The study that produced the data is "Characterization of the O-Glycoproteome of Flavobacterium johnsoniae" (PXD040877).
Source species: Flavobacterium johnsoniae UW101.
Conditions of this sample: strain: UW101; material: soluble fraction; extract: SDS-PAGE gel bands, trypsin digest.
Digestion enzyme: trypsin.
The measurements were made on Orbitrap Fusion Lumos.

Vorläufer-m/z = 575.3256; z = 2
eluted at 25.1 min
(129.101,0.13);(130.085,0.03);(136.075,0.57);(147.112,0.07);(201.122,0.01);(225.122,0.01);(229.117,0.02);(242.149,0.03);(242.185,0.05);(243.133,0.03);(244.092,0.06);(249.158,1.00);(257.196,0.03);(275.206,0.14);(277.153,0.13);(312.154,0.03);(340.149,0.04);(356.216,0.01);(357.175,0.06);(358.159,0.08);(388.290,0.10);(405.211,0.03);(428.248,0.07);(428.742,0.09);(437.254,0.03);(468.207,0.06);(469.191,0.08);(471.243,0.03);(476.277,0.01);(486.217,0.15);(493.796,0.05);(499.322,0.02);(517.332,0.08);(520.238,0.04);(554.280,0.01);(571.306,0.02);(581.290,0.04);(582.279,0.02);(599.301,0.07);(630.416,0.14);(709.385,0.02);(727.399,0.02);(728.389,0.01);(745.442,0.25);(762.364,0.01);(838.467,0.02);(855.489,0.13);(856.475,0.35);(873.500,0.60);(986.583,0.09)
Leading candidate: YIQDIEIKK (99%)
Elemental formula: C53H88N12O16; Bond coverage: 8 of 8; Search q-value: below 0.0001; Protein match: Periplasmic binding protein (Fjoh_2323, A5FHG5); Location: 146-154; Taxon: Flavobacterium johnsoniae; Observed mass: 1148.637 Da; Order not fixed by the main ion series: none
Peaks accounted for:
(129.101,0.13) (y1-H2O);(130.085,0.03) (y1-NH3);(136.075,0.57) (imm. Y);(147.112,0.07) (y1);(201.122,0.01) (int. DI-CO);(225.122,0.01) (int. IE-H2O);(229.117,0.02) (int. DI);(242.149,0.03) (int. IQ);(242.185,0.05) (int. IK);(243.133,0.03) (int. IE);(244.092,0.06) (int. QD);(249.158,1.00) (a2);(257.196,0.03) (y2-H2O);(275.206,0.14) (y2);(277.153,0.13) (b2);(312.154,0.03) (unassigned);(340.149,0.04) (int. DIE-H2O);(356.216,0.01) (int. IEI);(357.175,0.06) (int. IQD);(358.159,0.08) (int. DIE);(388.290,0.10) (y3);(405.211,0.03) (b3);(428.248,0.07) (y7-H2O²⁺);(428.742,0.09) (y7-NH3²⁺);(437.254,0.03) (y7²⁺);(468.207,0.06) (unassigned);(469.191,0.08) (unassigned);(471.243,0.03) (int. DIEI);(476.277,0.01) (unassigned);(486.217,0.15) (int. QDIE);(493.796,0.05) (y8²⁺);(499.322,0.02) (y4-H2O);(517.332,0.08) (y4);(520.238,0.04) (b4);(554.280,0.01) (unassigned);(571.306,0.02) (unassigned);(581.290,0.04) (unassigned);(582.279,0.02) (unassigned);(599.301,0.07) (unassigned);(630.416,0.14) (y5);(709.385,0.02) (unassigned);(727.399,0.02) (unassigned);(728.389,0.01) (unassigned);(745.442,0.25) (y6);(762.364,0.01) (b6);(838.467,0.02) (unassigned);(855.489,0.13) (y7-H2O);(856.475,0.35) (y7-NH3);(873.500,0.60) (y7);(986.583,0.09) (y8)